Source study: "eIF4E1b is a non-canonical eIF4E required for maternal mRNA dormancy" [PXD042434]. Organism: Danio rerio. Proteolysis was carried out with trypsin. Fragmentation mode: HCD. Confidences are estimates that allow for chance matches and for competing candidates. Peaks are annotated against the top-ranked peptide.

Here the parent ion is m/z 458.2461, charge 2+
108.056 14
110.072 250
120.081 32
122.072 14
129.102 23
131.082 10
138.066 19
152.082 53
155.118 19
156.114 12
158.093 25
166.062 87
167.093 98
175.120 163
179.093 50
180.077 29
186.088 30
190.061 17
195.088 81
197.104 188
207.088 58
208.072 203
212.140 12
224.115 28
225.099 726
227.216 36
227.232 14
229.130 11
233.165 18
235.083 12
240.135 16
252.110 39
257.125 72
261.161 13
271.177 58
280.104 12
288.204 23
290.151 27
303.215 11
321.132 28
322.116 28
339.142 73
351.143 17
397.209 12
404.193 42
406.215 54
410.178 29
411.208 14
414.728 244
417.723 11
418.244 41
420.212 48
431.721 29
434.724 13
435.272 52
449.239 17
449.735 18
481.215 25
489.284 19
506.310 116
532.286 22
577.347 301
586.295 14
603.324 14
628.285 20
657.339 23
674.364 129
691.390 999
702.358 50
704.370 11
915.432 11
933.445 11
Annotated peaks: y1 +R 175.120 | y2 +I 288.204 | y3 +F 435.272 | y4 +A 506.310 | y5 +A 577.347 | y6 +N 691.390 | y7 2+ +H 414.728 | b2 +SH 225.099 | b3 +N 339.142 | b4 +A 410.178 | b5 +A 481.215 | b6 +F 628.285 | y1-NH3 158.093 | y2-NH3 271.177 | y3-NH3 418.244 | y4-NH3 489.284 | y6-NH3 674.364 | y7-NH3 2+ 406.215 | b2-H2O 207.088 | b3-H2O 321.132 | b3-NH3 322.116 | a2 197.104 | precursor-H2O 2+ 449.239 | precursor-NH3 2+ 449.735 | internal NA 186.088 | internal HN-CO 224.115 | internal FI-CO 233.165 | internal HN 252.110 | internal NAA 257.125 | internal FI 261.161 | internal AAF 290.151 | internal NAAF 404.193 | H immonium 110.072 | F immonium 120.081
Peptide call: SHNAAFIR
Confidence: 99%
Chemical formula: C40H62N14O11
Precursor mass error: +5.9 ppm
Bond coverage: 7 of 7
Peptide ends: one end was not made by the enzyme
Order taken from the database: none